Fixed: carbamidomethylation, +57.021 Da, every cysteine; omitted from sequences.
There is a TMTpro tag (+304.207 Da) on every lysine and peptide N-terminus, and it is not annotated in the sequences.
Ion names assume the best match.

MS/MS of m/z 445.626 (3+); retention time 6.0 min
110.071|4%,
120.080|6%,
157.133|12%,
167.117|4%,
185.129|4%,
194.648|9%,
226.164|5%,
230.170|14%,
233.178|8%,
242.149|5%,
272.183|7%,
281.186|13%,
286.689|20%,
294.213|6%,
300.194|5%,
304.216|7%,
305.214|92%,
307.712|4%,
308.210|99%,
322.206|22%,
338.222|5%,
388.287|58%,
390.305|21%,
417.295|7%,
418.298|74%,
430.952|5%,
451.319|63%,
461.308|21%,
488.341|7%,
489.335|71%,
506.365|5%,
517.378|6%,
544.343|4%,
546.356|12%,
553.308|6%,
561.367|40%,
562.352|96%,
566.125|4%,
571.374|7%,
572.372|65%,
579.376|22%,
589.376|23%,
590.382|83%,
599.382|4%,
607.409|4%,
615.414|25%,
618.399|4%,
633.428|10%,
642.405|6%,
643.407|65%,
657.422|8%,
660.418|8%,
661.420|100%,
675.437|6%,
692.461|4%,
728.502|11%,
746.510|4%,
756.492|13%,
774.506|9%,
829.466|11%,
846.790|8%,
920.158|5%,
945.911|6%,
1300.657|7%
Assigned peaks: no ion series assigned
Interpretation: not identified
Precursor neutral mass: 1333.856 Da

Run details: Sample species: Homo sapiens. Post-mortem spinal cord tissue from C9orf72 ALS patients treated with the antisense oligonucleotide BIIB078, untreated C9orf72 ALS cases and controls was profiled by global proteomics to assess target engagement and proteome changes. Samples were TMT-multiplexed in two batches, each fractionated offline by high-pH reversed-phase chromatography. The sample: run type: fraction series; material: spinal cord tissue; extract: high-pH reversed-phase peptide fraction; fraction: 28. Protease: trypsin. Precursors were fragmented using HCD; instrument: Orbitrap Astral.